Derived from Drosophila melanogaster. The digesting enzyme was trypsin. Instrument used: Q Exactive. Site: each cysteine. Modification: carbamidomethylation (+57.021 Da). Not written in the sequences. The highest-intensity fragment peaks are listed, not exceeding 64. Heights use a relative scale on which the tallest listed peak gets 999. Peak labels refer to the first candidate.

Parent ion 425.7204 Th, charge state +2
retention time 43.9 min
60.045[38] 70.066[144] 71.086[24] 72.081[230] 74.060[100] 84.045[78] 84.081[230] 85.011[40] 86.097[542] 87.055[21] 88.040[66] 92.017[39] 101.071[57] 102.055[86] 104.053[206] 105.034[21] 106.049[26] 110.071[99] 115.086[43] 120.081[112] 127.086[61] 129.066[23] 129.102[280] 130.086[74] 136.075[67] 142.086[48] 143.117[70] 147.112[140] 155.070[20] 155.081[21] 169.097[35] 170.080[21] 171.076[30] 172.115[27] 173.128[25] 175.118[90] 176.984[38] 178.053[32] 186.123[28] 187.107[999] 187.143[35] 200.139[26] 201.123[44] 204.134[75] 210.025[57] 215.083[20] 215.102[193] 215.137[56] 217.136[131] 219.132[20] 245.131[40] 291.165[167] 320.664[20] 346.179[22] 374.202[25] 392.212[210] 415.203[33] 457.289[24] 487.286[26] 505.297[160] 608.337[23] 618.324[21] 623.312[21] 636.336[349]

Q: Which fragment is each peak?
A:
y1 +K	147.112
y2 +G	204.134
y3 +S	291.165
y4 +T	392.212
y5 +L	505.297
y6 +M	636.336
b2 +DV	215.102
y1-H2O	129.102
y1-NH3	130.086
y2-H2O	186.123
y4-H2O	374.202
y5-H2O	487.286
y6-H2O	618.324
a1	88.040
a2	187.107
internal LT-CO	187.143
internal LT	215.137
internal ML-CO	217.136
internal ML	245.131
internal MLT	346.179
imm S	60.045
imm V	72.081
imm T	74.060
imm K-NH3	84.081
imm L/I	86.097
imm M	104.053

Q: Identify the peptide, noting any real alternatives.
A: DVMLTSGK
Certainty: 0.99
Could also be: n/a